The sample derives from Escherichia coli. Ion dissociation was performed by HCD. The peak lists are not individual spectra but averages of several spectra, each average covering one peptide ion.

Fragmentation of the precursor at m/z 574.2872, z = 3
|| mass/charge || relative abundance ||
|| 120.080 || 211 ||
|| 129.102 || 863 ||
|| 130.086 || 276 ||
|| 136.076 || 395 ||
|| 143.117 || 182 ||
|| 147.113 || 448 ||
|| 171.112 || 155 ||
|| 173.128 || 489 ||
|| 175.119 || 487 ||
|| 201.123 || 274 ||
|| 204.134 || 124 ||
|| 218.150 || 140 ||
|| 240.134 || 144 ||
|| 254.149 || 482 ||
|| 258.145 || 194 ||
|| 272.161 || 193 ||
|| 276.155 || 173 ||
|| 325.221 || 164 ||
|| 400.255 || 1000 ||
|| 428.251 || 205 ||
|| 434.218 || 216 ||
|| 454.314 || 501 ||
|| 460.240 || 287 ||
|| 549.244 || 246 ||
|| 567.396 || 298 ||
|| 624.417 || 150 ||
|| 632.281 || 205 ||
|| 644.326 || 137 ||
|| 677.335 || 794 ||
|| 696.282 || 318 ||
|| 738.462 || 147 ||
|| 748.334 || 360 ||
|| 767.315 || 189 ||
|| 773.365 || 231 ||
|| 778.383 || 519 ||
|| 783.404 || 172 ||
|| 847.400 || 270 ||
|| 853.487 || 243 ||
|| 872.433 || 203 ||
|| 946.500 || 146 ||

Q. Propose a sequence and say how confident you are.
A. RVVVLGGGDTAM(ox)DC(cam)VR - very high

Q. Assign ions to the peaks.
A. b2-NH3++ 120.080, y1 175.119, y3 434.218, b4 454.314, y4 549.244, b5 567.396, b6 624.417, y5-CH4SO 632.281, b13++ 644.326, y5 696.282, b8 738.462, y6 767.315, b9 853.487

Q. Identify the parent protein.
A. Glutamate synthase [NADPH] small chain (gltD, P09832), residues 289 to 304.